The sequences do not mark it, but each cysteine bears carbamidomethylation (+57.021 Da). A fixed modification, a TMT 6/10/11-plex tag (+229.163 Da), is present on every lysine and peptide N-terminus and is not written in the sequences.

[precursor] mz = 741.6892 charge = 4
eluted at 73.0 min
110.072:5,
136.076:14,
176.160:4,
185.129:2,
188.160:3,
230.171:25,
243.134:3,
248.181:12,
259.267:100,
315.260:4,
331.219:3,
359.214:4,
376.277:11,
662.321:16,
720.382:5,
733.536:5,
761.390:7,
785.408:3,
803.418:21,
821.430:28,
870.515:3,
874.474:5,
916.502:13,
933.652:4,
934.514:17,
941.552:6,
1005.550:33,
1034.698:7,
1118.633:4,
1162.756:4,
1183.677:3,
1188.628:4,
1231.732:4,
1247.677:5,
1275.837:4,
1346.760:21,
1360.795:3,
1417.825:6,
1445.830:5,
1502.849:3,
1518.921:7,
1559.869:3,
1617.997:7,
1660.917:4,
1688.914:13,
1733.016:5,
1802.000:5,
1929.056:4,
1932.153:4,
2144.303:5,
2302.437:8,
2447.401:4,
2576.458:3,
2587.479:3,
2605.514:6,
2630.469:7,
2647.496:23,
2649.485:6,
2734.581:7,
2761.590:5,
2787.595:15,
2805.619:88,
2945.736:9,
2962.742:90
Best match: ESTDVIKDVGGELQTSIKK
Estimated confidence: 99%
Not ruled out: n/a
Chemical formula: C119[13C]16H231N27[15N]4O41
Mass error: -2.9 ppm
Backbone bonds with an ion: 15 of 18
Protein: Uncharacterized membrane protein YhaH (yhaH, O07516)
Protein positions: 68-86
Protein's organism: Bacillus subtilis
Measured neutral mass: 2962.728 Da
Order taken from the database: S2-D4, S16-I17
Fragment matches: 376.28 (y1); 733.54 (y2); 933.65 (y4); 1034.70 (y5); 1162.76 (y6); 1275.84 (y7); 1518.92 (y10); 1618.00 (y11); 1733.02 (y12); 2302.44 (y15); 359.21 (b1); 662.32 (b4); 761.39 (b5); 874.47 (b6); 1231.73 (b7); 1346.76 (b8); 1445.83 (b9); 1502.85 (b10); 1559.87 (b11); 1688.91 (b12); 1802.00 (b13); 331.22 (a1); 1417.83 (a9); 1660.92 (a12); 230.17 (intact tag)

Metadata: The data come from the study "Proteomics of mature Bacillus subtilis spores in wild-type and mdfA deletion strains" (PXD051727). Taxonomy: Bacillus subtilis PY79. Conditions of this sample: strain: PY79; material: mature spores; extract: high pH reversed-phase peptide fraction; fraction: 5. Protease for the digest: trypsin. Source instrument: Orbitrap Fusion.